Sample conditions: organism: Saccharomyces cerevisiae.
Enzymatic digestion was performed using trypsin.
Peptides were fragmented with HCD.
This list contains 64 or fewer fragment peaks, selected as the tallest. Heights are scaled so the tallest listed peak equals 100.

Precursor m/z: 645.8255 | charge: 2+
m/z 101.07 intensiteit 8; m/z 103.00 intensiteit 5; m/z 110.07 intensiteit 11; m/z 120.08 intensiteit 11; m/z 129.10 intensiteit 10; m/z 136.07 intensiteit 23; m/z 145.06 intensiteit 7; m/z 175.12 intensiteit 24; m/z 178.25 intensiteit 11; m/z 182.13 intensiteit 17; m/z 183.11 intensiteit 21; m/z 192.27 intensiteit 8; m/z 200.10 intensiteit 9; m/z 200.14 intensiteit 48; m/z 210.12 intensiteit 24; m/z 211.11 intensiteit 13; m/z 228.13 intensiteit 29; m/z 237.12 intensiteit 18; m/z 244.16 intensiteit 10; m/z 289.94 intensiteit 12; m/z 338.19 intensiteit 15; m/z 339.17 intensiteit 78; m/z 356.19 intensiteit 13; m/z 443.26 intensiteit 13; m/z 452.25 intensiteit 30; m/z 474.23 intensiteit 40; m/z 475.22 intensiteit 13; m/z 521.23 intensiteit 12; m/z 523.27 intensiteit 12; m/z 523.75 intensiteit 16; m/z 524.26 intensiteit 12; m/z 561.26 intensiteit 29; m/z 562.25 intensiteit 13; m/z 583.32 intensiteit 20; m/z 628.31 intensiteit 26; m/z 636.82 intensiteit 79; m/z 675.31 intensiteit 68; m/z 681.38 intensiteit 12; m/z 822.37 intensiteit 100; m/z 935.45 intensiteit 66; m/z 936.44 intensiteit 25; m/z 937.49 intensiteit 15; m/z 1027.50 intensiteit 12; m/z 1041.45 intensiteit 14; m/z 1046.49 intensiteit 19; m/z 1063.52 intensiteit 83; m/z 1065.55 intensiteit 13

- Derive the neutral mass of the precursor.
  1289.636 Da, found by subtracting 1.00728 from the m/z and multiplying the difference by 2.

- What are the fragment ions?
  y1 +R at 175.12; y4 +PSD at 474.23; y5 +S at 561.26; y6 +N at 675.31; y7 +F at 822.37; y8 +L at 935.45; y9 +Q at 1063.52; b2 +QV at 228.13; b3 +Q at 356.19; y9-NH3 at 1046.49; y9-NH3(2+) at 523.75; b2-H2O at 210.12; b2-NH3 at 211.11; b3-H2O at 338.19; b3-NH3 at 339.17; b4-NH3 at 452.25; a1 at 101.07; a2 at 200.14; precursor-H2O(2+) at 636.82; immonium F at 120.08

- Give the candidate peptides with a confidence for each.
  QVQLFNSPSDR
Conf.: confident

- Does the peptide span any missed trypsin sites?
  No missed cleavages.

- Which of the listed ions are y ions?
  y1, y4, y5, y6, y7, y8 and y9.

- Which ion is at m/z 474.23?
  mz=474.23; ion=y4; description=the last 4 residues (PSDR), charge 1+

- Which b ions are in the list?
  b2 and b3.